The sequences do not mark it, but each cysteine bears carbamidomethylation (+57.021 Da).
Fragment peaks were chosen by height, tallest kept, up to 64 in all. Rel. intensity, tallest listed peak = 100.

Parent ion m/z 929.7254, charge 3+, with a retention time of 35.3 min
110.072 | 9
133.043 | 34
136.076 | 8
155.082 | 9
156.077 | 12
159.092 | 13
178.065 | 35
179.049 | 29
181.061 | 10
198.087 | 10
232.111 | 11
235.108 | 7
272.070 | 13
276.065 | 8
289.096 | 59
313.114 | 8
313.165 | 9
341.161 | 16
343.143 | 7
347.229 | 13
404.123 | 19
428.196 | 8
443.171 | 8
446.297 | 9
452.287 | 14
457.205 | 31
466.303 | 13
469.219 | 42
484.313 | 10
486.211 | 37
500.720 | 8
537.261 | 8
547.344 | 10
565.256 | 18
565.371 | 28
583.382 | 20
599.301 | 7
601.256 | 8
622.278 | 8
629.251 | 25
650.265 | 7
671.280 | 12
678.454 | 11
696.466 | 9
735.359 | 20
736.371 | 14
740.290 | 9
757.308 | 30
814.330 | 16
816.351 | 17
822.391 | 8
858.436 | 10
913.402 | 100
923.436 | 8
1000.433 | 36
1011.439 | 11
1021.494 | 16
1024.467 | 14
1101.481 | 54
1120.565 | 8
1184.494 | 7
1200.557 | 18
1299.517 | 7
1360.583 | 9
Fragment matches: {"y1 +C": 179.049, "y4 +HGL": 486.211, "y5 +L": 599.301, "y7 +GC": 816.351, "y8 +P": 913.402, "y8²⁺": 457.205, "y9 +S": 1000.433, "y9²⁺": 500.720, "y10 +T": 1101.481, "y11 +V": 1200.557, "y12 +C": 1360.583, "b2 +CQ": 289.096, "b4 +PG": 443.171, "b5 +W": 629.251, "b6 +Q": 757.308, "b7 +G": 814.330, "b9 +PL": 1024.467, "b10 +C": 1184.494, "b11 +D": 1299.517, "b2-NH3": 272.070, "a1": 133.043, "a5": 601.256, "int PG": 155.082, "int CD": 276.065, "int PGW": 341.161, "int CDQ": 404.123, "int GPLC": 428.196, "int QPGW": 469.219, "int PGCLH": 565.256, "int PGCLHG": 622.278, "imm H": 110.072, "imm W": 159.092}
First choice: CQPGWQGPLCDQCVTSPGCLHGLC (firm)
Formula: C114H175N35O37S5 | Theoretical neutral mass: 2786.1492 Da | Bond coverage: 17 of 23 | Protein: Protein delta homolog 1 (DLK1, P80370) | Location: 45-68 | Protein's organism: Homo sapiens | Precursor neutral mass: 2786.154 Da | Order not shown by the fragments: C1-Q2, P3-G4, P8-L9, G18-C19, H21-L23

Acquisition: Sample source (organism): Homo sapiens. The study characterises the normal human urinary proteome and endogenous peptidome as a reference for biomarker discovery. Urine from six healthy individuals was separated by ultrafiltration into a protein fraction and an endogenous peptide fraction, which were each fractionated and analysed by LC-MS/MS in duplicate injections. Conditions of this sample: material: urine; clinical group: healthy; extract: protein fraction (ultrafiltration retentate, digested); fraction: fraction 3-5; method: LC-MS/MS, Q Exactive. Ion dissociation was performed by HCD.